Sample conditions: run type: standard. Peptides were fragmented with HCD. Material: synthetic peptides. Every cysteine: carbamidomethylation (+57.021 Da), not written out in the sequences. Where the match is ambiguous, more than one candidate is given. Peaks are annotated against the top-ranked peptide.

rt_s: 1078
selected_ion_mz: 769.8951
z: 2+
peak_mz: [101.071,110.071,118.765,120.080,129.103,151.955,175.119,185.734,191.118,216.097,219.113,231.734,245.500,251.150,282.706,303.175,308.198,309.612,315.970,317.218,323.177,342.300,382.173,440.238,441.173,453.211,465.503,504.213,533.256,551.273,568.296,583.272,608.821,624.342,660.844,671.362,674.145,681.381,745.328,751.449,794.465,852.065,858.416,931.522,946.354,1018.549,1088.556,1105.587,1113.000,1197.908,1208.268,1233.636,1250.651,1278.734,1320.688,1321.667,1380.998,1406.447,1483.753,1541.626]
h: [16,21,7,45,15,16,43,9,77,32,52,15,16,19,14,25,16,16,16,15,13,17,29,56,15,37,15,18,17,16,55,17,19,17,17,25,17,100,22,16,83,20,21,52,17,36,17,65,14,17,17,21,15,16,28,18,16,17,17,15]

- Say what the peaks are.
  {"175.12": "y1 +R", "303.18": "y2 +Q", "440.24": "y3 +H", "568.30": "y4 +Q", "681.38": "y5 +I", "794.47": "y6 +L", "931.52": "y7 +H", "1018.55": "y8 +S", "1105.59": "y9 +S", "1233.64": "y10 +Q", "1320.69": "y11 +S", "660.84": "y11++", "219.11": "b2 +AF", "745.33": "b7", "858.42": "b8 +L", "551.27": "y4-NH3", "1088.56": "y9-NH3", "608.82": "y10-NH3++", "504.21": "b5-NH3", "191.12": "a2", "216.10": "int. SQ", "251.15": "int. HL", "101.07": "imm Q", "110.07": "imm H", "120.08": "imm F"}

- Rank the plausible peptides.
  {"AFSQSSHLIQHQR": "99%"}

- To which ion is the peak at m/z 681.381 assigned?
  mz=681.381; ion=y5; description=the last 5 residues (IQHQR), charge 1+

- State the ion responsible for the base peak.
  mz=681.381; ion=y5; description=the last 5 residues (IQHQR), charge 1+

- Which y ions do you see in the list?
  y1, y2, y3, y4, y5, y6, y7, y8, y9, y10 and y11.